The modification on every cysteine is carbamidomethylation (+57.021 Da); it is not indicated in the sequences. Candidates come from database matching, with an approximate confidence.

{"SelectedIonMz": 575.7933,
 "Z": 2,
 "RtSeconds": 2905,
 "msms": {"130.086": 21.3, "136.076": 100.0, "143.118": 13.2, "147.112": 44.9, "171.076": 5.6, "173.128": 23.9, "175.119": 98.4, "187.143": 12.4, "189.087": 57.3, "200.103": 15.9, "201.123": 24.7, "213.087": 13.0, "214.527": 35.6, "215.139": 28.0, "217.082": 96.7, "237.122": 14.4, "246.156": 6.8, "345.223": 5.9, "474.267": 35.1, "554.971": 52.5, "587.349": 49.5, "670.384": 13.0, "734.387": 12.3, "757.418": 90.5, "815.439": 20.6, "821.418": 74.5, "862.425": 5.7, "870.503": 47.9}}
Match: SELSM[+15.9949]IEVAR, 0.99
Modifications: oxidation on M5; Molecular formula: C47H83N13O18S; Calculated monoisotopic mass: 1149.5700 Da; Error: +1.8 ppm; Matched intensity: 62%; Bonds covered: 8 of 9; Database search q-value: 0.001; Precursor neutral mass: 1149.572 Da; Residues the ladder does not order: S1-E2
Labelled peaks: 175.119 (y1); 217.082 (b2); 757.418 (y7-CH4SO); 821.418 (y7); 189.087 (a2); 587.349 (y5); 870.503 (y8-CH4SO); 474.267 (y4); 201.123 (int. LS); 173.128 (int. LS-CO); 670.384 (y6-CH4SO); 734.387 (y6); 246.156 (y2); 345.223 (y3)

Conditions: Sample conditions: organism: Homo sapiens (ancient); material: dental calculus; extract: demineralized, SP3 protein extraction. Digestion enzyme: trypsin. The instrument was Q Exactive.